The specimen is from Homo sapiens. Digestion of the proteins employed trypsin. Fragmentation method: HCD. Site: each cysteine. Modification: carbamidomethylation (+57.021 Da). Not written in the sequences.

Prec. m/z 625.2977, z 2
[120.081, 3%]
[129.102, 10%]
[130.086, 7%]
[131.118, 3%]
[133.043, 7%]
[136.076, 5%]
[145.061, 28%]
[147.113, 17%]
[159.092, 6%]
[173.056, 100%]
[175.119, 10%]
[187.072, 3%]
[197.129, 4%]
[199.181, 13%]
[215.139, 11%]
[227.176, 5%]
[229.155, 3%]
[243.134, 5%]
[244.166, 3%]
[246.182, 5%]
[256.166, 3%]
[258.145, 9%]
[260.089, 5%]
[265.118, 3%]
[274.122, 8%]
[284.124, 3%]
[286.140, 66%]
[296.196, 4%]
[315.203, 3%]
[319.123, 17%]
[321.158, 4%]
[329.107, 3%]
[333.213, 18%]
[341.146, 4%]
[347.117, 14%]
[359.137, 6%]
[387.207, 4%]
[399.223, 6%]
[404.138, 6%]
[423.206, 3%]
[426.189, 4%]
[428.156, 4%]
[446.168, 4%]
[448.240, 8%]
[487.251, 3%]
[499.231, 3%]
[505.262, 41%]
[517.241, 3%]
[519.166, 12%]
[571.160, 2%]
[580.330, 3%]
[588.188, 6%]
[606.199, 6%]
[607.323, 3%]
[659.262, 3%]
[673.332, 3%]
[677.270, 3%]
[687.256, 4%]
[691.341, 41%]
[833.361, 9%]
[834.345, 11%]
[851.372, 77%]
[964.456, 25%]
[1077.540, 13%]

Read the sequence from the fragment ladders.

The precursor ion at m/z 625.2977 carries charge 2+, so its neutral mass is 1248.581 Da.

From a start of water plus a proton (19.018), the y ions read from the C-terminal end:
y1 147.113: +128.095 = K
y2 246.182: +99.069 = V
y3 333.213: +87.031 = S
y4 448.240: +115.027 = D
y5 505.262: +57.022 = G
y6 691.341: +186.079 = W
y7 851.372: +160.031 = C(+57.02)
y8 964.456: +113.084 = L/I
y9 1077.540: +113.084 = L/I
Last y -> MH+ (whole peptide): 172.05 = possibly D + G (order not shown)

Series: b; read from: N-terminus; start: a proton (1.007):
b 173.056: +172.049 = possibly D + G (order not shown)
b 286.140: +113.084 = L/I
b 399.223: +113.083 = L/I

Putting the steps together: <gap 172.049>LLCWGDSVK. This is not a full sequence. I and L are not distinguished.

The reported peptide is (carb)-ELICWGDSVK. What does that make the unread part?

- (carb)-E: calculated 172.048, observed 172.049
Its calculated mass is 1248.581 Da, and the precursor gives 1248.581.

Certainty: 99%
Assignments:
| m/z | ion |
|---|---|
| 147.113 | y1 |
| 246.182 | y2 |
| 333.213 | y3 |
| 448.240 | y4 |
| 505.262 | y5 |
| 691.341 | y6 |
| 851.372 | y7 |
| 426.189 | y7(2+) |
| 964.456 | y8 |
| 1077.540 | y9 |
| 173.056 | b1 |
| 286.140 | b2 |
| 399.223 | b3 |
| 129.102 | y1-H2O |
| 130.086 | y1-NH3 |
| 229.155 | y2-NH3 |
| 315.203 | y3-H2O |
| 487.251 | y5-H2O |
| 673.332 | y6-H2O |
| 833.361 | y7-H2O |
| 834.345 | y7-NH3 |
| 145.061 | a1 |
| 258.145 | a2 |
| 199.181 | internal LI-CO |
| 227.176 | internal LI |
| 260.089 | internal GDS |
| 274.122 | internal IC |
| 319.123 | internal CW-CO |
| 347.117 | internal CW |
| 359.137 | internal WGD |
| 387.207 | internal LIC |
| 404.138 | internal CWG |
| 446.168 | internal WGDS |
| 519.166 | internal CWGD |
| 133.043 | immonium C(cam) |
| 159.092 | immonium W |